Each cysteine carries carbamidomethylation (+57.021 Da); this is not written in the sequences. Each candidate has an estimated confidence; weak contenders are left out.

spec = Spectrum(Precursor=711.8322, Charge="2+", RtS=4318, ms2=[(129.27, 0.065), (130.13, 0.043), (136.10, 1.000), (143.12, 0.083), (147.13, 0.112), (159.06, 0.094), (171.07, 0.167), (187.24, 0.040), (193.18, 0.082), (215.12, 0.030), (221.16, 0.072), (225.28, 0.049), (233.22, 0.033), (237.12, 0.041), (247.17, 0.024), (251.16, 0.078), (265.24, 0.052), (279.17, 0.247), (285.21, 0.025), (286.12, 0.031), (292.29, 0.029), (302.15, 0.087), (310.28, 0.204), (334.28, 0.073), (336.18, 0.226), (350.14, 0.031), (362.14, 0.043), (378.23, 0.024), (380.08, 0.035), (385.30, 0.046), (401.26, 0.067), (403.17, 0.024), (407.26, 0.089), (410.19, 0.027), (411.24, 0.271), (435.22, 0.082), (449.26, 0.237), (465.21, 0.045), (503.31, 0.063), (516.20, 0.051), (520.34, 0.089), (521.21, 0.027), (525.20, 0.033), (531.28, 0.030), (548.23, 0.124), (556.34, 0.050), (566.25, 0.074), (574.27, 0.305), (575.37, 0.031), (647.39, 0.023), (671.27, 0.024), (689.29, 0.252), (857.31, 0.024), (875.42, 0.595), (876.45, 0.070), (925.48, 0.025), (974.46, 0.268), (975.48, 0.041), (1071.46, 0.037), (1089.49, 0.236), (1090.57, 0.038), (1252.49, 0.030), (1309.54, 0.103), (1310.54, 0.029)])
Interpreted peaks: y1 (147.13), y2 (310.28), y3 (411.24), y4 (574.27), y5 (689.29), y6 (875.42), y7 (974.46), y8 (1089.49), y9 (1252.49), y10 (1309.54), b2 (171.07), b3 (334.28), b4 (449.26), b5 (548.23), y4-18 (556.34), y5-18 (671.27), y5-18^2 (336.18), y6-18 (857.31), y8-18 (1071.46), b5-17 (531.28), a2 (143.12), a5 (520.34), imm. Y (136.10), imm. W (159.06), y4+i (575.37), y6+i (876.45), y7+i (975.48), y8+i (1090.57), y10+i (1310.54)
Best hit: LGYDVWDYTYK, near certain, 99%
Modified residues: none | Precursor error: -0.3 ppm | Cleavages seen: 10 of 10 | From protein: Uncharacterized protein (SPN3US_0201, G5DEU4) | Order not fixed by the main ion series: none

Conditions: Species sampled: Salmonella phage SPN3US. The enzyme used for digestion was trypsin. Data were collected on Orbitrap Fusion Lumos. Fragment tolerance: 0.5 m/z.